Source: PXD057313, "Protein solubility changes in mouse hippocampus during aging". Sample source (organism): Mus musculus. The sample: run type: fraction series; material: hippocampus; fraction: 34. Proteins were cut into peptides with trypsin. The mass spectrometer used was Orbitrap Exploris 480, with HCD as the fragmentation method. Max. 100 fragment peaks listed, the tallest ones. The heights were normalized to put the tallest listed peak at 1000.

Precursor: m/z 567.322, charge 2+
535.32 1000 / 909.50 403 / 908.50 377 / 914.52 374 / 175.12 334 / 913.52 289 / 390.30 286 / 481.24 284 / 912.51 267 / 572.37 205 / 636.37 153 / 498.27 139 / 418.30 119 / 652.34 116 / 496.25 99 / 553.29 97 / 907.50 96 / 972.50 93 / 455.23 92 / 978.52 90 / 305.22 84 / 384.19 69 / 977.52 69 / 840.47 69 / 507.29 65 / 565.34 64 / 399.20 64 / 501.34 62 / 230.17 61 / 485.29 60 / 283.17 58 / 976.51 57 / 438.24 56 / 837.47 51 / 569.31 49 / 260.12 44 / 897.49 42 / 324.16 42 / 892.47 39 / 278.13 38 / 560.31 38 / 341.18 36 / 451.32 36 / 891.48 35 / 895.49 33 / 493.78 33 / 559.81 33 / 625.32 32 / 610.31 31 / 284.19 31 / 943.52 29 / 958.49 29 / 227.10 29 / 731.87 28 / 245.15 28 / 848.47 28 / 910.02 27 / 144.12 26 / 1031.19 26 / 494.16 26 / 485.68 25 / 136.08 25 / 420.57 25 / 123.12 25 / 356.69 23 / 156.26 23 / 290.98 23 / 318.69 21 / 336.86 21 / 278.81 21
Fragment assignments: {"175.12": "y1+", "305.22": "tag ion", "324.16": "int(PPE)", "384.19": "y3-NH3+", "390.30": "a1+", "418.30": "b1+", "481.24": "y4-NH3+", "498.27": "y4+", "501.34": "b2-CH4SO+", "535.32": "precursor-CH4SO++", "565.34": "b2+", "569.31": "y5+", "572.37": "b3-CH4SO+", "636.37": "b3+", "652.34": "y6-CH4SO+"}
Proposed peptide: [+304.2071]-IM[+15.9949]APPER - strong
Chemical formula: C43[13C]7H85N11[15N]2O14S
Intensity explained: 44%
Bonds covered: 4 of 6
Taxon: Mus musculus
Order not fixed by the main ion series: P4-E6